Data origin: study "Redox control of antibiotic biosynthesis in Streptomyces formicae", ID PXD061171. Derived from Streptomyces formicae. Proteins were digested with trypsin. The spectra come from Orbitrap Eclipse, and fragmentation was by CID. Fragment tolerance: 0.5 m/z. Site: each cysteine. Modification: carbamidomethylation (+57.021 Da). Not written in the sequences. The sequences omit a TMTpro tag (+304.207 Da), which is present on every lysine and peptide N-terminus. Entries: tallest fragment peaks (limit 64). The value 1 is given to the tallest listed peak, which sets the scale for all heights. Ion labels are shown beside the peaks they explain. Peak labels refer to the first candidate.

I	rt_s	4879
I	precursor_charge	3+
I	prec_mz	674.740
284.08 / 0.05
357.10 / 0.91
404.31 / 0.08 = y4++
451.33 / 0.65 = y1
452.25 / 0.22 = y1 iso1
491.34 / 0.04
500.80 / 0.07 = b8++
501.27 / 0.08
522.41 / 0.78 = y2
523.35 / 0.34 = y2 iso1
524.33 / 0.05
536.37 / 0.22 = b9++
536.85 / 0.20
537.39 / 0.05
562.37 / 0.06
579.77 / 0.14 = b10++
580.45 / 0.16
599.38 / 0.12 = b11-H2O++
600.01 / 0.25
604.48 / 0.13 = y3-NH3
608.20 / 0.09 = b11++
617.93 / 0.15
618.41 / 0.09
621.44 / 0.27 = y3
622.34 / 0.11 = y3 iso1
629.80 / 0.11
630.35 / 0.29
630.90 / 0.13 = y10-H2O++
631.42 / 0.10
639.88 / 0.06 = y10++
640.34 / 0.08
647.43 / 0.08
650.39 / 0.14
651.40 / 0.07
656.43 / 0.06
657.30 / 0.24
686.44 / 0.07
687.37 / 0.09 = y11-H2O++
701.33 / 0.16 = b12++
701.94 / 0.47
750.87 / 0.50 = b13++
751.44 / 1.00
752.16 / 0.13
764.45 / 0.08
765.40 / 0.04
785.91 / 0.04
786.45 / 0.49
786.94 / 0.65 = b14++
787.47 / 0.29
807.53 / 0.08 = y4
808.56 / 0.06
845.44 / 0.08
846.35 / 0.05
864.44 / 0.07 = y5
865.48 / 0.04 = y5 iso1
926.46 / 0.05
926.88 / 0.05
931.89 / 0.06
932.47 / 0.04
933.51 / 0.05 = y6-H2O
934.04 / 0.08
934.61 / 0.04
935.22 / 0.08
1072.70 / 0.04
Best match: AALALQAGASGWVAK (very high)
Modifications: only the fixed ones
Molecular formula: C80[13C]14H154N20[15N]4O24
Calculated mass: 2021.1919 Da
Matched intensity: 44%
Bonds covered: 8 of 14
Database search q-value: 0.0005
Residues the ladder does not order: A1-L5, Q6-G8